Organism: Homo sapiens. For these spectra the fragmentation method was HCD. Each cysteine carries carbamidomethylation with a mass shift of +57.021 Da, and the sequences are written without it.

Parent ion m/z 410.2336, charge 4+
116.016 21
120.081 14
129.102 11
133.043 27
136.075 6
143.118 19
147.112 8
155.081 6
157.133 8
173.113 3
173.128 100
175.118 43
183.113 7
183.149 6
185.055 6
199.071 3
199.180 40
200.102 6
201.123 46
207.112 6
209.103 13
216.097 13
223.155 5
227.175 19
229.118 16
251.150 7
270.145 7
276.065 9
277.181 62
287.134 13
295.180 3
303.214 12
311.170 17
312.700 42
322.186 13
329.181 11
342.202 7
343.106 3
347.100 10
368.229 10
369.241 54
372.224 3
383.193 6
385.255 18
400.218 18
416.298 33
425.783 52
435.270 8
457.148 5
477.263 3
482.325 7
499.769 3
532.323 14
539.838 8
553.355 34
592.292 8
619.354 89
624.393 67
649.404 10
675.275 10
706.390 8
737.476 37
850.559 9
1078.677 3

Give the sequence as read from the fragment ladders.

Since the precursor at m/z 410.2336 has charge 4+, its neutral mass is 1636.905 Da.

From a start of water plus a proton (19.018), the y ions read from the C-terminal end:
y1 175.118: +156.100 = R
y2 303.214: +128.096 = K
y3 416.298: +113.084 = L/I
y4 553.355: +137.057 = H
y5 624.393: +71.038 = A
y6 737.476: +113.083 = L/I
y7 850.559: +113.083 = L/I
y9 1078.677: +228.118 = maybe D + L/I, or E + V; order not shown
From the end of the y ladder to the whole peptide (MH+): 559.24 = an unread stretch

In the b series, reading runs from the N-terminus and begins at a proton (1.007):
b2 201.123: +200.116 = maybe L/I + S, or T + V; order not shown
b3 329.181: +128.058 = Q
b4 400.218: +71.037 = A
b6 675.275: +275.057 = maybe C(+57.02) + D; order not shown

Across the two ladders, b 400.218 to the complement of y 1078.677: 160.02 = C(+57.02)
Across the two ladders, b 675.275 to the complement of y 1078.677: 115.03 = D
Across the two ladders, b 675.275 to the complement of y 850.559: 113.09 = L/I

The steps fix {200.116}QACDLLLAHLKR, where a mass stands for residues that they leave open. Each L may be isoleucine.

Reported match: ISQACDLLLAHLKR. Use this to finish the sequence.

IS accounts for the 200.116 gap (calc. 200.116).
Total: 1636.908 Da calculated, 1636.905 Da from the precursor.

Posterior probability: 0.99
Peak labels: 175.118 y1 +R; 303.214 y2 +K; 416.298 y3 +L; 553.355 y4 +H; 277.181 y4²⁺; 624.393 y5 +A; 312.700 y5²⁺; 737.476 y6 +L; 369.241 y6²⁺; 850.559 y7 +L; 425.783 y7²⁺; 482.325 y8²⁺ +L; 1078.677 y9 +D; 539.838 y9²⁺; 201.123 b2 +IS; 329.181 b3 +Q; 400.218 b4 +A; 675.275 b6 +CD; 183.113 b2-H2O; 311.170 b3-H2O; 383.193 b4-NH3; 173.128 a2; 372.224 a4; 199.180 internal LL-CO; 200.102 internal QA; 209.103 internal AH; 216.097 internal SQ; 223.155 internal HL-CO; 227.175 internal LL; 229.118 internal DL; 251.150 internal HL; 276.065 internal CD; 287.134 internal SQA; 322.186 internal LAH; 342.202 internal DLL; 347.100 internal ACD; 435.270 internal LLAH; 133.043 Imm-C(cam)